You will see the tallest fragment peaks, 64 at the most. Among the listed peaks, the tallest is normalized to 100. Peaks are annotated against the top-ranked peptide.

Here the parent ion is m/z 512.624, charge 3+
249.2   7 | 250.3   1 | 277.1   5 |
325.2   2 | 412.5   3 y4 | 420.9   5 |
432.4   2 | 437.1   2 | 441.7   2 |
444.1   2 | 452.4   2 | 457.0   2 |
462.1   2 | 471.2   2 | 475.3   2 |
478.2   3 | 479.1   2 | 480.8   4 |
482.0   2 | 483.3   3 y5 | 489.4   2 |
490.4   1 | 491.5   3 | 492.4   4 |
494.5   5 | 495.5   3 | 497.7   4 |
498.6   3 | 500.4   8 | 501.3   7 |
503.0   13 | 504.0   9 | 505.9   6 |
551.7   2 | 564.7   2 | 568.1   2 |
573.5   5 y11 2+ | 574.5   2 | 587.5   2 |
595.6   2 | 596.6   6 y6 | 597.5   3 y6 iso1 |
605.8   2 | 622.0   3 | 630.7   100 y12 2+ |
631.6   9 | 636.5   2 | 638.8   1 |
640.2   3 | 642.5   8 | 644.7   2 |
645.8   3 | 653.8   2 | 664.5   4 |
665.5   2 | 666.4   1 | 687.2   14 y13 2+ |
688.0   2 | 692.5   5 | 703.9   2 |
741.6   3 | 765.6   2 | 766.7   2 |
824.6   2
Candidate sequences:
* YLNELHGLIAPAPK [high, 95%]
Elemental formula: C72H114N18O19; Organism: Selaginella moellendorffii; Order taken from the database: E4-L8, P11-K14

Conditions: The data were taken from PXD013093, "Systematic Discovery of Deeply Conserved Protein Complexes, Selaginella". The sample was sourced from Selaginella moellendorffii. Conditions of this sample: run type: fraction series; material: green tissue; extract: native protein extract, size exclusion chromatography; fraction: SEC fraction 05. Enzyme used for proteolysis: trypsin. For these measurements the instrument was Orbitrap Fusion Lumos. Fragment masses are of low resolution, good to about 0.5 m/z.